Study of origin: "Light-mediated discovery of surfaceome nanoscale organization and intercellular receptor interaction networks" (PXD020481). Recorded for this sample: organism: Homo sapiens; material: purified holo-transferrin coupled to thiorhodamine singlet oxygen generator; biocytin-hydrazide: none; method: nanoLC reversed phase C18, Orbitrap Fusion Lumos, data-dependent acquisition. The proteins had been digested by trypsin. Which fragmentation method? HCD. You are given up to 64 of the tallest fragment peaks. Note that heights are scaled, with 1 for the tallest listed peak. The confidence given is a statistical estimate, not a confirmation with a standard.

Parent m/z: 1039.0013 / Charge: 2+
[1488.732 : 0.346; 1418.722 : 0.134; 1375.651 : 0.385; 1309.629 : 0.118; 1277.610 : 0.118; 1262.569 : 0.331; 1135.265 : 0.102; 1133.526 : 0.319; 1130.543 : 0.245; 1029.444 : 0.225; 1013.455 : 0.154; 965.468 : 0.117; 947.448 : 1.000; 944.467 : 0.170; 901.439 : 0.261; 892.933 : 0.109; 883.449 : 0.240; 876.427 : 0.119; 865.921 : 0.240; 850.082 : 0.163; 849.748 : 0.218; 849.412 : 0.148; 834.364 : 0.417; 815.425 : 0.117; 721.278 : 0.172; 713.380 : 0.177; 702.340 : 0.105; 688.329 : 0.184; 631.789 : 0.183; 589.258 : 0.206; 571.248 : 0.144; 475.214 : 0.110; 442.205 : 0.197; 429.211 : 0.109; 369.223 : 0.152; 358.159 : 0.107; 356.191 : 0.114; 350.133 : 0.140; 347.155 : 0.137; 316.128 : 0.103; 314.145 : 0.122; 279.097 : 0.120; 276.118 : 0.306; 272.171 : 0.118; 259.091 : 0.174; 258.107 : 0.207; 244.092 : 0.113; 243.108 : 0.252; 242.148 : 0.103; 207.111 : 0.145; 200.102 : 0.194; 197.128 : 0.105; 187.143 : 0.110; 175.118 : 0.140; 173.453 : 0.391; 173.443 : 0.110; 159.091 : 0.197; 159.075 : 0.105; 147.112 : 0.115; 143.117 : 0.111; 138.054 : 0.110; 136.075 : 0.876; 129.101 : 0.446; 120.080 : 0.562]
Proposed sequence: SM[Oxidation]GGKEDLIWELLNQAQE
How sure: 99%
Could also be: n/a
Modifications: oxidation on M2 | Formula: C89H141N23O32S | Mass error: +2.3 ppm | Matched intensity: 57% | Taxon: Homo sapiens | Termini: one end was not made by the enzyme
Assignments:
  159.091 W immonium
  200.102 internal QA
  243.108 internal NQ
  258.107 y2-H2O
  259.091 y2-NH3
  276.118 y2
  314.145 internal NQA
  316.128 internal WE
  347.155 y3
  356.191 internal LNQ
  358.159 internal EDL
  429.211 internal IWE
  442.205 internal NQAQ
  475.214 y4
  571.248 y5-H2O
  589.258 y5
  631.789 b11++
  688.329 b12++
  702.340 y6
  721.278 b7
  815.425 y7
  834.364 b8
  865.921 b15++
  883.449 b9-CH4SO
  892.933 b16-NH3++
  901.439 b16++
  944.467 y8
  947.448 b9
  965.468 b17++
  1130.543 y9
  1133.526 b10
  1262.569 b11
  1375.651 b12
  1488.732 b13